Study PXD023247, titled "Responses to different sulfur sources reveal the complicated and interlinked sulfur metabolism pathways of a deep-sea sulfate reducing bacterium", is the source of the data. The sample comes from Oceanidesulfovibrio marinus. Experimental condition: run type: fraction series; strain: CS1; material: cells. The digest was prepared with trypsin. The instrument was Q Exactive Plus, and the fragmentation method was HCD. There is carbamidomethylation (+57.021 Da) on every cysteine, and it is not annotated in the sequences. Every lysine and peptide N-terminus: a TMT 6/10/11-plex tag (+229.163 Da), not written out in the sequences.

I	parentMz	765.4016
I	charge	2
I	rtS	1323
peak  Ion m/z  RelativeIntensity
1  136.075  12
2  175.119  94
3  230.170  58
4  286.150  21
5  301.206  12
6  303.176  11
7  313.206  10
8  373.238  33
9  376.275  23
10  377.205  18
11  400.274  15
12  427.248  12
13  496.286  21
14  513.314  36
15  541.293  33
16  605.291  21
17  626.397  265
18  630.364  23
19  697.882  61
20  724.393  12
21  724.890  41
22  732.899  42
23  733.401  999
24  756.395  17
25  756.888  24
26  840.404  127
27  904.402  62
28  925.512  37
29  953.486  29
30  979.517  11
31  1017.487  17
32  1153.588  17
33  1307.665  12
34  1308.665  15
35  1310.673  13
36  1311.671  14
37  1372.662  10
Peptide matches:
  M(ox)NNPSDLPIQR (confidence 99%)
Residues the ladder does not order: P4-D6, P8-I9
Peak assignments:
175.119,y1
303.176,y2
513.314,y4
626.397,y5
925.512,y8
1153.588,y10
377.205,b1
605.291,b3
904.402,b6
1017.487,b7
286.150,y2-17
496.286,y4-17
724.393,y6-17
427.248,b2-64
541.293,b3-64
840.404,b6-64
953.486,b7-64
733.401,p-64(2+)
756.395,p-18(2+)
756.888,p-17(2+)
230.170,intact tag